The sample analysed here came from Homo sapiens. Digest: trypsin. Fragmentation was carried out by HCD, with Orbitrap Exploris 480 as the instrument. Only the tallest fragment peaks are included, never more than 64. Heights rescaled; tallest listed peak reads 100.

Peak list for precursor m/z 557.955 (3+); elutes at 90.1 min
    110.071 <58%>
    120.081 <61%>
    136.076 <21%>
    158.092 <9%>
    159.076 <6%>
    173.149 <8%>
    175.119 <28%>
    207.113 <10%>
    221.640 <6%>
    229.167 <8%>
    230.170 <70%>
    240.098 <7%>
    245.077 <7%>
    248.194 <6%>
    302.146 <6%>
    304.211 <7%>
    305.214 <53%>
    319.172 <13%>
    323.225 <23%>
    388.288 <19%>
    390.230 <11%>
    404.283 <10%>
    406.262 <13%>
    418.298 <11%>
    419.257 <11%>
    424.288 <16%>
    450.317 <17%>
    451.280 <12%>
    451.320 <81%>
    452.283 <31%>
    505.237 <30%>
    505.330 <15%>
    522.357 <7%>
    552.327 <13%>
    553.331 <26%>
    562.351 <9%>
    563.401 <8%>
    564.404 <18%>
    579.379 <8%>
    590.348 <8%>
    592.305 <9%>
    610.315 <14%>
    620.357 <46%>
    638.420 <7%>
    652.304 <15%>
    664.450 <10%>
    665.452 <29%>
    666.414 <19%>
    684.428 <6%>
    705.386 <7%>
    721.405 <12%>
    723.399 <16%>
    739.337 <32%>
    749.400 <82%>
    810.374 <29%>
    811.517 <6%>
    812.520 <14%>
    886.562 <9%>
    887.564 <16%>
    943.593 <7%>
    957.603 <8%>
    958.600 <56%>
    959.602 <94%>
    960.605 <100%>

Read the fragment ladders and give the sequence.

The precursor is at m/z 557.955, its charge is 3+, and its neutral mass is 1670.843 Da.

Beginning at water plus a proton (19.018), read the y ions from the C-terminus:
y1 175.119: +156.101 = R
y3 319.172: +144.053 = tentatively G + S, order unknown
y ion 505.237: +186.065 = tentatively W, or A + D, or E + G, order unknown
y ion 652.304: +147.067 = F
y ion 739.337: +87.033 = S
y ion 810.374: +71.037 = A
Subtract the last y ion from the whole peptide (MH+): 861.48 = an unassigned stretch

b series, N-terminal residue first, counted from a proton (1.007):
b1 406.262: +405.255 = T with the terminal +304.21
b2 505.330: +99.068 = V
b3 620.357: +115.027 = D
b4 749.400: +129.043 = E

Between the cleavages of b 749.400 and y 810.374, by the precursor mass: 113.08 = L/I

Combined: (+304.21)-TVDELASF[gap 186.065][gap 144.053]R. These steps give only the mass of each gap. L stands for leucine or isoleucine, which have the same mass.

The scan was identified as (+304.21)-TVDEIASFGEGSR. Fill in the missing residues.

GE weighs 186.064, for the gap of 186.065.
GS weighs 144.053, for the gap of 144.053.
The whole peptide comes to 1670.844 Da, against 1670.843 measured.

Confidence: 0.99
Fragment assignments:
749.40: b4
120.08: F immonium
305.21: whole tag
620.36: b3
739.34: y7
505.24: y5
810.37: y8
175.12: y1
652.30: y6
505.33: b2
406.26: b1
319.17: y3
721.41: a4
158.09: y1-NH3
302.15: y3-NH3